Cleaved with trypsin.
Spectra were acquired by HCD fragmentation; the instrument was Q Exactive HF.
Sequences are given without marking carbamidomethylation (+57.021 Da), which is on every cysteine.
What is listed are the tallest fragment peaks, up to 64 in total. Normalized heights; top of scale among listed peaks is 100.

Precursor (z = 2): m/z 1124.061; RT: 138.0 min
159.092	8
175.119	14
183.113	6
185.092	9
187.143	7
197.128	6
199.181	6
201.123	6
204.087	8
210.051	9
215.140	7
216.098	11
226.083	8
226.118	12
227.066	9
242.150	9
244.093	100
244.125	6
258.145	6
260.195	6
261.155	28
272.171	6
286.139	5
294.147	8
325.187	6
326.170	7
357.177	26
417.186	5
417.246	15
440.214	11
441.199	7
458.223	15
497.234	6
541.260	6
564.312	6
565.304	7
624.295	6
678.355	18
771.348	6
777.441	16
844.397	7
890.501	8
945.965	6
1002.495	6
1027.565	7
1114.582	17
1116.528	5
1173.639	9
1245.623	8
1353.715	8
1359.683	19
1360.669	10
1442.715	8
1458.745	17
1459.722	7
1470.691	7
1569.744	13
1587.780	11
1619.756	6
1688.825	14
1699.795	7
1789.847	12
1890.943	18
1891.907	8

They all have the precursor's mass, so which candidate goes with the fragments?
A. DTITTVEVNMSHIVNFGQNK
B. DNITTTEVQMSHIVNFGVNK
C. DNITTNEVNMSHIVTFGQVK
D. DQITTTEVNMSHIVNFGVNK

Best fit: D

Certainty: 0.99
Peaks accounted for: {"244.093": "b2", "261.155": "y2", "357.177": "b3", "1359.683": "y12", "678.355": "y6", "1890.943": "y17", "1458.745": "y13", "1114.582": "y10", "777.441": "y7", "458.223": "b4", "417.246": "y4", "1688.825": "y15", "1569.744": "b14", "216.098": "a2", "1587.780": "y14", "440.214": "b4-H2O", "227.066": "b2-NH3", "242.150": "internal QI", "890.501": "y8", "1245.623": "y11", "226.083": "b2-H2O", "1027.565": "y9", "1470.691": "b13", "187.143": "internal IT-CO", "215.140": "internal IT", "441.199": "b4-NH3", "945.965": "y17++", "541.260": "b5-H2O", "197.128": "internal IT-H2O", "564.312": "y5", "1002.495": "y18++", "244.125": "y2-NH3", "771.348": "b7-H2O"}